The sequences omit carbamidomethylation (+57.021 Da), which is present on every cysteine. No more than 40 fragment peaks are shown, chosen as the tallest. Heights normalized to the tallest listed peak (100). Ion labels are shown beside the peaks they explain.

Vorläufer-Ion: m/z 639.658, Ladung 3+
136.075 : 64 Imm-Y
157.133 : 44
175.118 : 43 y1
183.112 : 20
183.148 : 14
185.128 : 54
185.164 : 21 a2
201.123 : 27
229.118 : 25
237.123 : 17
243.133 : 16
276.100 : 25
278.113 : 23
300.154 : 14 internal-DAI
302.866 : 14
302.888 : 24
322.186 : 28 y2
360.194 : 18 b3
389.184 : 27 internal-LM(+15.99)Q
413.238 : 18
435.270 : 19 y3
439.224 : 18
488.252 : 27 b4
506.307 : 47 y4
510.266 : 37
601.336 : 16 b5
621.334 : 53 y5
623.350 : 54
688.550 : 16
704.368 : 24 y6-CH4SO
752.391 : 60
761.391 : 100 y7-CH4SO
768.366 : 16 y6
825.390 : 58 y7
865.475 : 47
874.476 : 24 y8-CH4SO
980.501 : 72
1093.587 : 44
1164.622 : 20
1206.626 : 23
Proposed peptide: VLM(+15.99)QITYNLGM(+15.99)DAIFR, secure
Intensity explained: 46%
Cleavages seen: 10 of 15
Protein: Laminin subunit alpha-2 (Lama2, Q60675)
Organism: Mus musculus
Observed mass: 1915.952 Da

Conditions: Source species: Mus musculus. Recorded for this sample: treatment: anti-MCCA antibody pull-down. Proteolysis: trypsin. Measured on Q Exactive (HCD).